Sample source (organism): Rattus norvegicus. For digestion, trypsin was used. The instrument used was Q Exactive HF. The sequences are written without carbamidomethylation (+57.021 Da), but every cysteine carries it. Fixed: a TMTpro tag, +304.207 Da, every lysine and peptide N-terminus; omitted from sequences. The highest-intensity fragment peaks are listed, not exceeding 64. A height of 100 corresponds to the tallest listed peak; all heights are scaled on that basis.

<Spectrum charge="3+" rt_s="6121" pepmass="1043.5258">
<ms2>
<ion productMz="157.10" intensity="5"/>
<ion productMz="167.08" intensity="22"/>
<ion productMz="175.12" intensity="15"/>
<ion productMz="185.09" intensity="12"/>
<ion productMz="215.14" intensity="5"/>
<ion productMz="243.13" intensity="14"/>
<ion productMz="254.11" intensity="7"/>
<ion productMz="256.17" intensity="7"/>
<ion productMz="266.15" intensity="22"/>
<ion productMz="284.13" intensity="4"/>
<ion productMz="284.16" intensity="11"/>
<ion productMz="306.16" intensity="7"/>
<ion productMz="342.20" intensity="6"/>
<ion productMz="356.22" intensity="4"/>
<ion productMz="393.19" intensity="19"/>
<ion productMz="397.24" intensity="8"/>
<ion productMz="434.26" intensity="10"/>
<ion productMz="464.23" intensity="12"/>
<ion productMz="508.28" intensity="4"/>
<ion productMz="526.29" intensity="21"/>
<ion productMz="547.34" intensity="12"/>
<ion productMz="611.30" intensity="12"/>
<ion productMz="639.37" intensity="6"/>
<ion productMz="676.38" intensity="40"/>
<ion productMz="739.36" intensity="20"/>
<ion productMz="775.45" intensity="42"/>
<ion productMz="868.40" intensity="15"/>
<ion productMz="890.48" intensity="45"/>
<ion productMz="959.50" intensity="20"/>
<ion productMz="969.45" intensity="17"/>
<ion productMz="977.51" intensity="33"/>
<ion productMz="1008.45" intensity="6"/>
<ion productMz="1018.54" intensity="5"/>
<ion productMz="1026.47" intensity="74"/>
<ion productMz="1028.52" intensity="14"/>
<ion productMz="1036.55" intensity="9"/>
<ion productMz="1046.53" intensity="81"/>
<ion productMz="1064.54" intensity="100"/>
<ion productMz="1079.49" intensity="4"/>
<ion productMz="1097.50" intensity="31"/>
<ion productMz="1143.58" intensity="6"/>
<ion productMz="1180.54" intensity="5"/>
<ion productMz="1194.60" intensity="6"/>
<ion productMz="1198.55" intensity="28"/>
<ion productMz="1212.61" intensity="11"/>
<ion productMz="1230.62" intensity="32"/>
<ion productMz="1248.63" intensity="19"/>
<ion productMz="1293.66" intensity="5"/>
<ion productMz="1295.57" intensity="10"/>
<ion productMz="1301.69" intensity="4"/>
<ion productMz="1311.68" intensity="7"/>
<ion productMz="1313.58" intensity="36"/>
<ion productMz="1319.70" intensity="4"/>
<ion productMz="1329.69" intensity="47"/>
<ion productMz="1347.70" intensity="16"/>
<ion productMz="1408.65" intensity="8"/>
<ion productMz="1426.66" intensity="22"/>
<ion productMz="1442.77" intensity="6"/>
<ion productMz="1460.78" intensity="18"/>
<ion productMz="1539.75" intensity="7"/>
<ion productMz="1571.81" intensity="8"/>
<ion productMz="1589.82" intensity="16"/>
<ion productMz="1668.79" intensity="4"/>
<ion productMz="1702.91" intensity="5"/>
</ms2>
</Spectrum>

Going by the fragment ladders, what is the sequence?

The precursor appears at m/z 1043.5258 with charge 3+; its neutral mass is 3127.556 Da.

y ladder from the C-terminus, baseline water + proton = 19.018:
y1 175.12: +156.10 = R
y2 306.16: +131.04 = M
y3 393.19: +87.03 = S
y4 464.23: +71.04 = A
y5 611.30: +147.07 = F
y6 739.36: +128.06 = Q
y7 868.40: +129.04 = E
y8 969.45: +101.05 = T
y9 1026.47: +57.02 = G
y10 1097.50: +71.03 = A
y11 1198.55: +101.05 = T
y12 1313.58: +115.03 = D
y13 1426.66: +113.08 = L/I
y14 1539.75: +113.09 = L/I
y15 1668.79: +129.04 = E
Going from the last y ion to the whole peptide (MH+): 1459.77 = residues left unassigned

b series, reading in from the N-terminus, initial value a proton (1.007):
b1 434.26: +433.25 = E with the terminal +304.21
b2 547.34: +113.08 = L/I
b3 676.38: +129.04 = E
b4 775.45: +99.07 = V
b5 890.48: +115.03 = D
b6 977.51: +87.03 = S
b7 1064.54: +87.03 = S
b9 1248.63: +184.09 = perhaps P + S (order unknown)
b10 1347.70: +99.07 = V
b11 1460.78: +113.08 = L/I
b12 1589.82: +129.04 = E
b13 1702.91: +113.09 = L/I

These singly charged ions give only part of the sequence: ELEVDSS[184.09]VLELLDTAGTEQFASMR. I and L are not distinguished.

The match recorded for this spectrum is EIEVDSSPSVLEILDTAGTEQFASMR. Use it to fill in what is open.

184.09: PS, 184.085 by calculation
The whole peptide comes to 3127.556 Da, against 3127.556 measured.

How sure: confident, 99%
Fragment matches: 157.10 SP-CO internal, 167.08 SP-H2O internal, 175.12 y1, 185.09 SP internal, 215.14 IE-CO internal, 243.13 IE internal, 266.15 PSV-H2O internal, 284.16 PSV internal, 306.16 y2, 342.20 IEV internal, 356.22 LEI internal, 393.19 y3, 397.24 PSVL internal, 434.26 b1, 464.23 y4, 526.29 PSVLE internal, 547.34 b2, 611.30 y5, 639.37 PSVLEI internal, 676.38 b3, 739.36 y6, 775.45 b4, 868.40 y7, 890.48 b5, 959.50 b6-H2O, 969.45 y8, 977.51 b6, 1008.45 y9-H2O, 1026.47 y9, 1036.55 a7, 1046.53 b7-H2O, 1064.54 b7, 1079.49 y10-H2O, 1097.50 y10, 1143.58 b8-H2O, 1180.54 y11-H2O, 1198.55 y11, 1230.62 b9-H2O, 1248.63 b9, 1295.57 y12-H2O, 1313.58 y12, 1319.70 a10, 1329.69 b10-H2O, 1347.70 b10, 1408.65 y13-H2O, 1426.66 y13, 1442.77 b11-H2O, 1460.78 b11, 1539.75 y14, 1571.81 b12-H2O, 1589.82 b12, 1668.79 y15, 1702.91 b13